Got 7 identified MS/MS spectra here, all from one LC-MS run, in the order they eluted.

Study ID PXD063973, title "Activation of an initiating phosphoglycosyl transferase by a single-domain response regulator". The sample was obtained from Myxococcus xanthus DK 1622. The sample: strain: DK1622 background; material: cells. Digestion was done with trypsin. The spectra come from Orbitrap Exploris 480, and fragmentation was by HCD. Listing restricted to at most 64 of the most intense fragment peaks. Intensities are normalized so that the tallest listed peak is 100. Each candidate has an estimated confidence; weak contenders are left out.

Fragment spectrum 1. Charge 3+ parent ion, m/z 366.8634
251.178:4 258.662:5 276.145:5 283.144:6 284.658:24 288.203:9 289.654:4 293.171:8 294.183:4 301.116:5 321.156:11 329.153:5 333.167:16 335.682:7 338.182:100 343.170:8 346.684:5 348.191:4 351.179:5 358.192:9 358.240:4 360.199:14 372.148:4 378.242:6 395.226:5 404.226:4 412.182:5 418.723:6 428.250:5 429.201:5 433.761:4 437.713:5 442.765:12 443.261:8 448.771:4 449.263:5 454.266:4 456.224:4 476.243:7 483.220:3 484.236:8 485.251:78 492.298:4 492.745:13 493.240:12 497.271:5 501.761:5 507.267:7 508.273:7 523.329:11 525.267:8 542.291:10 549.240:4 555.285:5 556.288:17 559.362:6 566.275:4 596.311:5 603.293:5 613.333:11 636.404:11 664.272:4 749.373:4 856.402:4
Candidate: LKGENAFYR isolated at M+1, probability 99%
Mods: none
Formula: C50H76N14O14
Intensity explained: 46%
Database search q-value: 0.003
Interpreted peaks:
251.178 4 none
258.662 5 none
276.145 5 none
283.144 6 none
284.658 24 none
288.203 9 none
289.654 4 none
293.171 8 none
294.183 4 none
301.116 5 int(GEN)
321.156 11 y2-NH3
329.153 5 none
333.167 16 none
335.682 7 none
338.182 100 y2
343.170 8 none
346.684 5 none
348.191 4 none
351.179 5 none
358.192 9 none
358.240 4 none
360.199 14 none
372.148 4 none
378.242 6 none
395.226 5 none
404.226 4 none
412.182 5 none
418.723 6 none
428.250 5 b4
429.201 5 none
433.761 4 none
437.713 5 none
442.765 12 none
443.261 8 none
448.771 4 none
449.263 5 none
454.266 4 none
456.224 4 none
476.243 7 none
483.220 3 none
484.236 8 y8-NH3 2+
485.251 78 y3
492.298 4 none
492.745 13 y8 2+
493.240 12 none
497.271 5 none
501.761 5 none
507.267 7 none
508.273 7 none
523.329 11 none
525.267 8 b5-NH3
542.291 10 b5
549.240 4 none
555.285 5 none
556.288 17 y4
559.362 6 none
566.275 4 none
596.311 5 b6-NH3
603.293 5 none
613.333 11 b6
636.404 11 none
664.272 4 none
749.373 4 none
856.402 4 y7

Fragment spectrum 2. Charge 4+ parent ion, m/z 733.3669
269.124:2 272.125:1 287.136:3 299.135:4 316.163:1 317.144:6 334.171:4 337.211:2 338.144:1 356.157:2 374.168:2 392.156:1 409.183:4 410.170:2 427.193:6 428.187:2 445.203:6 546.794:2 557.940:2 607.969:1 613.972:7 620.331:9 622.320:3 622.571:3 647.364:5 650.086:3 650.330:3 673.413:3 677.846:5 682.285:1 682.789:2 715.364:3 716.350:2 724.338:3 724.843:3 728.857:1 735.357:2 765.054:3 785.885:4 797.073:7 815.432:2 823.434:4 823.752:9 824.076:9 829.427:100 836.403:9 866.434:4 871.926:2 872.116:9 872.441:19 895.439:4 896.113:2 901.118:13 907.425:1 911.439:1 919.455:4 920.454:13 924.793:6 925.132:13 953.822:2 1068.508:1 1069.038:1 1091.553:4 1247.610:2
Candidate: ASASQPPRPAQPATTDDSGLGHDAASLRR, probability 99%
Mods: none
Formula: C120H196N42O44
Intensity explained: 70%
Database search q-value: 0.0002
Interpreted peaks:
269.124 2 int(ASQ-H2O)
272.125 1 none
287.136 3 int(ASQ)
299.135 4 b4-H2O
316.163 1 none
317.144 6 b4
334.171 4 none
337.211 2 y6 2+
338.144 1 none
356.157 2 none
374.168 2 int(SASQ)
392.156 1 none
409.183 4 none
410.170 2 none
427.193 6 b5-H2O
428.187 2 none
445.203 6 b5
546.794 2 none
557.940 2 y16 3+
607.969 1 none
613.972 7 y18 3+
620.331 9 y12 2+
622.320 3 none
622.571 3 none
647.364 5 int(PPRPAQ)
650.086 3 none
650.330 3 none
673.413 3 y6
677.846 5 y13 2+
682.285 1 none
682.789 2 none
715.364 3 none
716.350 2 none
724.338 3 none
724.843 3 none
728.857 1 parent-H2O 4+
735.357 2 y14 2+
765.054 3 none
785.885 4 y15 2+
797.073 7 y23 3+
815.432 2 none
823.434 4 none
823.752 9 none
824.076 9 none
829.427 100 y24 3+
836.403 9 y16 2+
866.434 4 none
871.926 2 y17 2+
872.116 9 y25 3+
872.441 19 none
895.439 4 none
896.113 2 none
901.118 13 y26 3+
907.425 1 none
911.439 1 y18-H2O 2+
919.455 4 b28 3+
920.454 13 y18 2+
924.793 6 y27 3+
925.132 13 y27 3+ isotope
953.822 2 y28 3+
1068.508 1 y21 2+
1069.038 1 none
1091.553 4 b11
1247.610 2 none

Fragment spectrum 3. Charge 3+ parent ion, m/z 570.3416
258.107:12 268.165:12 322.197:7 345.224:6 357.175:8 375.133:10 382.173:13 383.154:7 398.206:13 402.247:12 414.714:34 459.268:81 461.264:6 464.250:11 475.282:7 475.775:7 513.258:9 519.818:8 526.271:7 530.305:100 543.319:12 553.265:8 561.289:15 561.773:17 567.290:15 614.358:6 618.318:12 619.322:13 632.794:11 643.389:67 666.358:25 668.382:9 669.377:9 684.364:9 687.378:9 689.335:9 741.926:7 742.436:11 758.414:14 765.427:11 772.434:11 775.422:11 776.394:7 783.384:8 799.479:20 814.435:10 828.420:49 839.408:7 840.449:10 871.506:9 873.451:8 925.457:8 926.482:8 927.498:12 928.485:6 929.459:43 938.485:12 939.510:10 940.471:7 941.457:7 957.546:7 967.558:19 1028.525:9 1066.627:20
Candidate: LLKPATQGTGVIAGGAVR, probability 99%
Mods: none
Formula: C75H133N23O22
Intensity explained: 38%
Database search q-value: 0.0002
Interpreted peaks:
258.107 12 none
268.165 12 none
322.197 7 y7 2+
345.224 6 y3
357.175 8 none
375.133 10 none
382.173 13 none
383.154 7 none
398.206 13 int(PATQ)
402.247 12 y4
414.714 34 none
459.268 81 y5
461.264 6 none
464.250 11 none
475.282 7 b10-H2O 2+
475.775 7 none
513.258 9 none
519.818 8 none
526.271 7 none
530.305 100 y6
543.319 12 none
553.265 8 none
561.289 15 none
561.773 17 none
567.290 15 none
614.358 6 none
618.318 12 none
619.322 13 none
632.794 11 none
643.389 67 y7
666.358 25 none
668.382 9 none
669.377 9 none
684.364 9 none
687.378 9 none
689.335 9 none
741.926 7 y16 2+
742.436 11 none
758.414 14 none
765.427 11 none
772.434 11 none
775.422 11 none
776.394 7 none
783.384 8 none
799.479 20 y9
814.435 10 none
828.420 49 none
839.408 7 none
840.449 10 none
871.506 9 none
873.451 8 none
925.457 8 none
926.482 8 none
927.498 12 none
928.485 6 none
929.459 43 none
938.485 12 none
939.510 10 none
940.471 7 none
941.457 7 none
957.546 7 y11
967.558 19 b10
1028.525 9 none
1066.627 20 b11

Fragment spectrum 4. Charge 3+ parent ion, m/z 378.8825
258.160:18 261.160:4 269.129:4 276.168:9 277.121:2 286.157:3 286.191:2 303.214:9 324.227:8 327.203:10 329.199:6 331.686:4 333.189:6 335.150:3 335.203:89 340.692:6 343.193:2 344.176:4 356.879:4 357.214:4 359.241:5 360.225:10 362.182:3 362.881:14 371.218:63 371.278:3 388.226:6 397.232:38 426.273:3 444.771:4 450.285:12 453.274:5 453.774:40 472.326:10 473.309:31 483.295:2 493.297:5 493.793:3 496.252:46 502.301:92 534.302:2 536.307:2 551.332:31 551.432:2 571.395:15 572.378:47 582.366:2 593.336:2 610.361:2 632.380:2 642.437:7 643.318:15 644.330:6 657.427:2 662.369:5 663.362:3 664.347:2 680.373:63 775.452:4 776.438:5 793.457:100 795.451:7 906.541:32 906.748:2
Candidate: MPLLETFKR, probability 99%
Mods: none
Formula: C52H87N13O13S
Intensity explained: 60%
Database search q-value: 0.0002
Interpreted peaks:
258.160 18 none
261.160 4 none
269.129 4 none
276.168 9 y4 2+
277.121 2 none
286.157 3 none
286.191 2 y2-NH3
303.214 9 y2
324.227 8 int(PLL)
327.203 10 none
329.199 6 none
331.686 4 y5-H2O 2+
333.189 6 none
335.150 3 none
335.203 89 y8 3+
340.692 6 y5 2+
343.193 2 none
344.176 4 none
356.879 4 none
357.214 4 none
359.241 5 none
360.225 10 none
362.182 3 none
362.881 14 none
371.218 63 none
371.278 3 none
388.226 6 y6-H2O 2+
397.232 38 y6 2+
426.273 3 none
444.771 4 y7-H2O 2+
450.285 12 y3
453.274 5 int(PLLE)
453.774 40 y7 2+
472.326 10 none
473.309 31 none
483.295 2 none
493.297 5 y8-H2O 2+
493.793 3 y8-NH3 2+
496.252 46 none
502.301 92 y8 2+
534.302 2 y4-NH3
536.307 2 none
551.332 31 y4
551.432 2 none
571.395 15 none
572.378 47 none
582.366 2 none
593.336 2 none
610.361 2 none
632.380 2 none
642.437 7 none
643.318 15 none
644.330 6 none
657.427 2 none
662.369 5 y5-H2O
663.362 3 none
664.347 2 none
680.373 63 y5
775.452 4 y6-H2O
776.438 5 y6-NH3
793.457 100 y6
795.451 7 none
906.541 32 y7
906.748 2 none

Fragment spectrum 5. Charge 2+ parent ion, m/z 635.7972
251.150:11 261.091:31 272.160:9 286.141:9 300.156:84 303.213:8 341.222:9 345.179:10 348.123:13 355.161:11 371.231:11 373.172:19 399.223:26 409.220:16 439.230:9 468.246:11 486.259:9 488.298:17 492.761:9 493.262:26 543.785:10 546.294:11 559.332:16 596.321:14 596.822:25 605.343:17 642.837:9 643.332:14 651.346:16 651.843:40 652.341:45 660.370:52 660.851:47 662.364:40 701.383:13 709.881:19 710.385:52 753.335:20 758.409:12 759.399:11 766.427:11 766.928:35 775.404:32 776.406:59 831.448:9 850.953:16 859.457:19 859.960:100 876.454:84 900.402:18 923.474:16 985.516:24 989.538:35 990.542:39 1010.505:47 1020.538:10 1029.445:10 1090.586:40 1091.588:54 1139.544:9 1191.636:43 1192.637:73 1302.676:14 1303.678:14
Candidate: MESFNGPVSFR, probability 99%
Mods: none
Formula: C56H83N15O17S
Intensity explained: 15%
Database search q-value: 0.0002
Interpreted peaks:
251.150 11 none
261.091 31 b2
272.160 9 none
286.141 9 none
300.156 84 none
303.213 8 none
341.222 9 none
345.179 10 none
348.123 13 b3
355.161 11 none
371.231 11 none
373.172 19 none
399.223 26 none
409.220 16 y3
439.230 9 none
468.246 11 none
486.259 9 none
488.298 17 none
492.761 9 none
493.262 26 none
543.785 10 none
546.294 11 none
559.332 16 none
596.321 14 none
596.822 25 none
605.343 17 y5
642.837 9 none
643.332 14 none
651.346 16 none
651.843 40 none
652.341 45 none
660.370 52 none
660.851 47 none
662.364 40 y6
701.383 13 none
709.881 19 none
710.385 52 none
753.335 20 none
758.409 12 none
759.399 11 none
766.427 11 none
766.928 35 none
775.404 32 none
776.406 59 y7
831.448 9 none
850.953 16 none
859.457 19 none
859.960 100 none
876.454 84 none
900.402 18 none
923.474 16 y8
985.516 24 none
989.538 35 none
990.542 39 none
1010.505 47 y9
1020.538 10 none
1029.445 10 none
1090.586 40 none
1091.588 54 none
1139.544 9 y10
1191.636 43 none
1192.637 73 none
1302.676 14 none
1303.678 14 none

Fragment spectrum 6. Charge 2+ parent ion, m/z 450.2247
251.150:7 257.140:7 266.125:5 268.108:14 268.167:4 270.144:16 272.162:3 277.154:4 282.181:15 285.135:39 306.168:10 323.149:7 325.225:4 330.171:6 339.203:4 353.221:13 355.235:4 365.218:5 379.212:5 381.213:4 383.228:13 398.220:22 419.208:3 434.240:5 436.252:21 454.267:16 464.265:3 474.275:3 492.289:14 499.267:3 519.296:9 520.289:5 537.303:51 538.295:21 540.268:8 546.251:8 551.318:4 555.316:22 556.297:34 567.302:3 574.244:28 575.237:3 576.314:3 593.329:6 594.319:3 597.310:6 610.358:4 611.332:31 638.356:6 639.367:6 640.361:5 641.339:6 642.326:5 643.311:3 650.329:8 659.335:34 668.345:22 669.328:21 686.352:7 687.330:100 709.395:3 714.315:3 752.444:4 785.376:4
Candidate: FHLTGMPP, probability 95%
Mods: none
Formula: C42H62N10O10S
Intensity explained: 28%
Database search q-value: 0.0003
Interpreted peaks:
251.150 7 none
257.140 7 a2
266.125 5 none
268.108 14 none
268.167 4 none
270.144 16 none
272.162 3 int(LTG)
277.154 4 none
282.181 15 none
285.135 39 b2
306.168 10 none
323.149 7 none
325.225 4 none
330.171 6 none
339.203 4 none
353.221 13 none
355.235 4 none
365.218 5 none
379.212 5 none
381.213 4 none
383.228 13 none
398.220 22 b3
419.208 3 none
434.240 5 none
436.252 21 none
454.267 16 none
464.265 3 none
474.275 3 none
492.289 14 none
499.267 3 b4
519.296 9 none
520.289 5 none
537.303 51 none
538.295 21 none
540.268 8 none
546.251 8 none
551.318 4 none
555.316 22 none
556.297 34 none
567.302 3 none
574.244 28 none
575.237 3 none
576.314 3 none
593.329 6 none
594.319 3 none
597.310 6 y6-H2O
610.358 4 none
611.332 31 none
638.356 6 none
639.367 6 none
640.361 5 none
641.339 6 none
642.326 5 none
643.311 3 none
650.329 8 none
659.335 34 a6
668.345 22 none
669.328 21 none
686.352 7 none
687.330 100 b6
709.395 3 none
714.315 3 none
752.444 4 none
785.376 4 none

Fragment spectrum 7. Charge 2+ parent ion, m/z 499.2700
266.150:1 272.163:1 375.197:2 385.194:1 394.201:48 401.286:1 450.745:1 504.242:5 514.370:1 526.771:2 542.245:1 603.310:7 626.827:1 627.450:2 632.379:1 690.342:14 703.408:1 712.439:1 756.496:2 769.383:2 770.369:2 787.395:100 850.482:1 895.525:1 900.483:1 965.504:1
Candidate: PIPSVEEAR, probability 99%
Mods: none
Formula: C43H72N12O15
Intensity explained: 91%
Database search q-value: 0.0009
Interpreted peaks:
266.150 1 none
272.163 1 none
375.197 2 y3
385.194 1 y7-H2O 2+
394.201 48 y7 2+
401.286 1 none
450.745 1 y8 2+
504.242 5 y4
514.370 1 none
526.771 2 none
542.245 1 int(PSVEE)
603.310 7 y5
626.827 1 none
627.450 2 none
632.379 1 none
690.342 14 y6
703.408 1 none
712.439 1 none
756.496 2 none
769.383 2 y7-H2O
770.369 2 y7-NH3
787.395 100 y7
850.482 1 none
895.525 1 none
900.483 1 y8
965.504 1 none